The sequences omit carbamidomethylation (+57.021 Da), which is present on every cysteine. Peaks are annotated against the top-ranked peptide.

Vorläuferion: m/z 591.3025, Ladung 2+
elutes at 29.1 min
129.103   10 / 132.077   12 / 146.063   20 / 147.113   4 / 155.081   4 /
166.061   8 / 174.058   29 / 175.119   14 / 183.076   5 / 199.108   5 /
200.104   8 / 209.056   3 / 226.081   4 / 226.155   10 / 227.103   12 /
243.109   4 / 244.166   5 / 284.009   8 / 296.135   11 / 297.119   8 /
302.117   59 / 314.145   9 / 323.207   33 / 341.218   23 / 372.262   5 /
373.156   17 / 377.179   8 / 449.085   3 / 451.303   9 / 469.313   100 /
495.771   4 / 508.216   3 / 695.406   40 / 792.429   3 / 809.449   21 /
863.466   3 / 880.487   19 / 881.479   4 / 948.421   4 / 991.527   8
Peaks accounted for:
* 147.113 = y1
* 372.262 = y3
* 469.313 = y4
* 695.406 = y6
* 809.449 = y7
* 880.487 = y8
* 174.058 = b1
* 302.117 = b2
* 373.156 = b3
* 129.103 = y1-H2O
* 451.303 = y4-H2O
* 792.429 = y7-NH3
* 863.466 = y8-NH3
* 991.527 = y9-NH3
* 495.771 = y9-H2O^2
* 146.063 = a1
* 199.108 = int. PE-CO
* 200.104 = int. QA
* 226.155 = int. PK
* 227.103 = int. PE
* 314.145 = int. QAN
* 323.207 = int. PPK
Likeliest peptide: [Acetyl]-MQANPEPPKK
Reliability: good, 95%
Chemical formula: C51H84N14O16S
Calculated mass: 1180.5910 Da
Organism: Homo sapiens
Residues the ladder does not order: P5-E6, P8-K9

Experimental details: This one is from Homo sapiens. The experiment used HCD for fragmentation.